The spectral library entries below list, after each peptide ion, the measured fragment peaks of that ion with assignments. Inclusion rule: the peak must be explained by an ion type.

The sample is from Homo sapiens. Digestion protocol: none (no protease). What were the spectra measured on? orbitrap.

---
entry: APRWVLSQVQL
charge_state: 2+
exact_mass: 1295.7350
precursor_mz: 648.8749
mass: [101.071, 132.102, 141.103, 169.097, 173.129, 200.140, 201.123, 216.098, 228.134, 242.150, 243.134, 260.161, 315.167, 342.202, 359.229, 582.352, 610.346, 652.394, 695.434, 723.430, 792.451, 793.442, 810.462, 910.527, 920.503, 938.520, 1009.594, 1019.569, 1037.589]
RelativeIntensity: [138, 46, 27, 32, 49, 26, 34, 82, 126, 276, 227, 153, 37, 22, 40, 29, 132, 27, 55, 371, 57, 20, 138, 165, 155, 999, 504, 59, 719]
assignment: ["imm. Q", "y1", "a2", "b2", "LS-CO internal", "QV-CO internal", "LS internal", "SQ internal", "QV internal", "y2-H2O", "y2-NH3", "y2", "SQV internal", "y3-NH3", "y3", "a5", "b5", "PRWVL internal", "a6", "b6", "b7-H2O", "b7-NH3", "b7", "a8", "b8-H2O", "b8", "a9", "b9-H2O", "b9"]
Match confidence: confident, 99%